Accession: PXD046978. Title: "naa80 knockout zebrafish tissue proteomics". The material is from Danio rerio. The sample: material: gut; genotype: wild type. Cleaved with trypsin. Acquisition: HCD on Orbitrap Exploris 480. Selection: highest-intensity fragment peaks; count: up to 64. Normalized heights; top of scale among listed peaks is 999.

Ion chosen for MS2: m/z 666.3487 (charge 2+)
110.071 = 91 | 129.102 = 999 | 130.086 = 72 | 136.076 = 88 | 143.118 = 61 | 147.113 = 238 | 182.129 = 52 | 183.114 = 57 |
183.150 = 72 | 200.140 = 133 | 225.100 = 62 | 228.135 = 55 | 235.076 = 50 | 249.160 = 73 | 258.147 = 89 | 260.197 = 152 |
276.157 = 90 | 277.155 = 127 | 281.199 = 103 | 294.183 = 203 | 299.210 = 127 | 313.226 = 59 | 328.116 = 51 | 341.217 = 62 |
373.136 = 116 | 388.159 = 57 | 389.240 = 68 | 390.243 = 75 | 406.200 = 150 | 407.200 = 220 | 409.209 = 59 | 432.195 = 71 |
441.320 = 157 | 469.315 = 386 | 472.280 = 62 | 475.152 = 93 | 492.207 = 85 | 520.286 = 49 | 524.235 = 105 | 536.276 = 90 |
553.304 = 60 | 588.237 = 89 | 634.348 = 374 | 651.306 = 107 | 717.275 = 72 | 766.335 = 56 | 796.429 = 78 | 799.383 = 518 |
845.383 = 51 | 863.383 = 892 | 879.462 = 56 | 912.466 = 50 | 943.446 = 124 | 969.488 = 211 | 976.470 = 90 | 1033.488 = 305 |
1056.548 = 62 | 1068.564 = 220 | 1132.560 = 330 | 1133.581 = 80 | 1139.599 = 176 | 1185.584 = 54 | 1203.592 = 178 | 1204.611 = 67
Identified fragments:
- 147.11: y1
- 276.16: y2
- 389.24: y3
- 536.28: y4
- 651.31: y5
- 766.34: y6
- 863.38: y7
- 432.20: y7(2+)
- 976.47: y8
- 1033.49: y9
- 1132.56: y10
- 1203.59: y11
- 200.14: b2
- 299.21: b3
- 469.32: b5
- 796.43: b8
- 943.45: b9
- 1056.55: b10
- 1185.58: b11
- 129.10: y1-18
- 130.09: y1-17
- 258.15: y2-18
- 472.28: y4-64
- 799.38: y7-64
- 845.38: y7-18
- 912.47: y8-64
- 969.49: y9-64
- 1068.56: y10-64
- 1139.60: y11-64
- 182.13: b2-18
- 183.11: b2-17
- 281.20: b3-18
- 879.46: b9-64
- 441.32: a5
- 634.35: precursor-64(2+)
- 228.14: AVG internal
- 328.12: PDD internal
- 341.22: AVGL internal
- 475.15: PDDM[+15.9949] internal
- 588.24: PDDM[+15.9949]I internal
- 717.28: PDDM[+15.9949]IE internal
Candidate: KAVGLPDDM[+15.9949]IEK 0.99
Modified residues: oxidation on M9
Molecular formula: C57H98N14O20S
Theoretical neutral mass: 1330.6803 Da
Explained intensity: 77%
Cleavages seen: 11 of 11
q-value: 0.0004
Protein's organism: Danio rerio
Precursor neutral mass: 1330.683 Da
Stretches of unproven order: none